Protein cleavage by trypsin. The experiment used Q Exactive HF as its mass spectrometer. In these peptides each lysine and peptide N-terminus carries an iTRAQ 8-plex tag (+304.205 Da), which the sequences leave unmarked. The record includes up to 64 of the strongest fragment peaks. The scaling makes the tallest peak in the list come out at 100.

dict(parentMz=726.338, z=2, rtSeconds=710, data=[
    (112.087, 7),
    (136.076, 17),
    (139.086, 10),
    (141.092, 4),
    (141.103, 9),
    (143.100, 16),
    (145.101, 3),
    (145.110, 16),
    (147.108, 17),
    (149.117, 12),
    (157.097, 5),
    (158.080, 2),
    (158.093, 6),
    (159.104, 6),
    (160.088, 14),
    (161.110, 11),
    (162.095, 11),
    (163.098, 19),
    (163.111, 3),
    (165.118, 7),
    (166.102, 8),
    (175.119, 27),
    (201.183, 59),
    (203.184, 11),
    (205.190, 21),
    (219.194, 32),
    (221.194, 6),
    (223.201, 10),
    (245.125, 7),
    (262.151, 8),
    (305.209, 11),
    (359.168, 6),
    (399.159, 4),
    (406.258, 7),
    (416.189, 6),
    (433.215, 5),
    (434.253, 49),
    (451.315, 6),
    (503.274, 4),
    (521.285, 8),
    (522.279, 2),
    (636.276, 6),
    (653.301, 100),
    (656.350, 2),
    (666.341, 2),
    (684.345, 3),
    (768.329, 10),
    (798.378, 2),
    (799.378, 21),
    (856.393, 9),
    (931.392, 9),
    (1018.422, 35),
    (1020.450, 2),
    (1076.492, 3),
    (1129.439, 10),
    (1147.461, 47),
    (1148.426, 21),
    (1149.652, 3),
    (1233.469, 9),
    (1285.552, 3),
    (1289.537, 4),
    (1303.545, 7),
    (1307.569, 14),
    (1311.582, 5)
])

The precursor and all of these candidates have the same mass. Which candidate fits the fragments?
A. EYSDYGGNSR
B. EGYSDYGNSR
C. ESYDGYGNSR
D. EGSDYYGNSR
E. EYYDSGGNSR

C: ESYDGYGNSR. Matches (b and y ions) = 10 for A, 7 for B, 13 for C, 7 for D and 6 for E.

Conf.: almost certain, 99%
Fragment assignments:
y6: 653.30
b1: 434.25
y9: 1018.42
y1: 175.12
b4: 799.38
immonium Y: 136.08
y7: 768.33
b5: 856.39
y8: 931.39
b2: 521.29
y2: 262.15
y2-17: 245.13
a1: 406.26
immonium R-17: 112.09
y3-17: 359.17
y1-17: 158.09
y6-17: 636.28
y4-17: 416.19
y4: 433.22
b2-18: 503.27
b7: 1076.49
b3: 684.35
b3-18: 666.34
a3: 656.35